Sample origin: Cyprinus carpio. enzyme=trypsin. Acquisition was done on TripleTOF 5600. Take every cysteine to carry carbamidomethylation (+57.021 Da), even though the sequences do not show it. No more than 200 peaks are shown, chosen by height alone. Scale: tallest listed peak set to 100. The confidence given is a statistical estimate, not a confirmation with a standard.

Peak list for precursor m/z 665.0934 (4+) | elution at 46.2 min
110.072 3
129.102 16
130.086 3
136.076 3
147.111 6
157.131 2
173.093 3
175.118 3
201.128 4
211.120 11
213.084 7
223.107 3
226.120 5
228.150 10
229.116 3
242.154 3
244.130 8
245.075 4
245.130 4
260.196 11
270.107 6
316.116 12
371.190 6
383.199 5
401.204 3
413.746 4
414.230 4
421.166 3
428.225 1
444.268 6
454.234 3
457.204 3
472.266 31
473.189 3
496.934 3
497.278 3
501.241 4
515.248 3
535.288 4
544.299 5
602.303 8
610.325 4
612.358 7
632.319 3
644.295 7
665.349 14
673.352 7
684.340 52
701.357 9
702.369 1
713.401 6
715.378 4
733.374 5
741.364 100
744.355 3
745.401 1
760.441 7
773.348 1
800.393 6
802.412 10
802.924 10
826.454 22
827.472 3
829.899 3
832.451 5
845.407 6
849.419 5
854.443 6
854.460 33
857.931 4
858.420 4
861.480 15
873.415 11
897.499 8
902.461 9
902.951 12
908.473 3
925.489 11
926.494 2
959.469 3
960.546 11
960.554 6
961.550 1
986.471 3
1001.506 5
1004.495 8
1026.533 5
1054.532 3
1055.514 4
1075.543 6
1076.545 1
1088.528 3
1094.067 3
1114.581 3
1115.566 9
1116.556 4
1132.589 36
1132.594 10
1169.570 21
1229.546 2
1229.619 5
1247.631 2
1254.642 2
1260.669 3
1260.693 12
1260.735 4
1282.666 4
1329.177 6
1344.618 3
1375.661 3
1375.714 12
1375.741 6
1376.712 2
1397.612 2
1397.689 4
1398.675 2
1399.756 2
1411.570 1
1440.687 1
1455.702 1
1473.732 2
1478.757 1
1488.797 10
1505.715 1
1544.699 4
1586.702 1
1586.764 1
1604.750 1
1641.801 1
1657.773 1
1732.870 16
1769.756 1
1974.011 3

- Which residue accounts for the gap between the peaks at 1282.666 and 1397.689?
  A residue mass of 115.027, that of aspartate (D), matches the observed gap of 115.023.

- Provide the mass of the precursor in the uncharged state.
  Applying (m/z − 1.00728) × 4 yields 2656.344 Da.

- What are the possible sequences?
  ARPFPDGLAEDIDKGDVTSRQELK, 99%

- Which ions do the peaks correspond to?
  b7	741.36
b6	684.34
b8	854.46
b4	472.27
a8	826.45
b11	1169.57
y15	1732.87
y1-H2O	129.10
y7	861.48
y11	1260.69
y12	1375.71
internal-AED	316.12
b2-NH3	211.12
y8	960.55
b9	925.49
y2	260.20
y13	1488.80
b2	228.15
y14++	802.41
y10	1132.59
y10-NH3	1115.57
y16++	902.46
internal-DK	244.13
a9	897.50
y6	760.44
p++	1329.18
y1	147.11
b7++	371.19
internal-PDG	270.11
b16++	849.42
a10	1026.53
y15-NH3++	858.42
internal-PF	245.13
y15-H2O++	857.93
b13	1397.69
internal-ED	245.08
b12	1282.67
internal-SRQE	501.24
y14+++	535.29
b10	1054.53
y1-NH3	130.09
y18	1974.01
y10-H2O	1114.58
internal-EDID	473.19
y13+++	496.93
b9-NH3	908.47
b9-H2O++	454.23
y12 isotope	1376.71
b23-NH3++	1247.63
a12	1254.64
b9 isotope	926.49
y8 isotope	961.55

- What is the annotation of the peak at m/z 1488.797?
  That peak, m/z 1488.797, is y13: the last 13 residues (IDKGDVTSRQELK), charge 1+.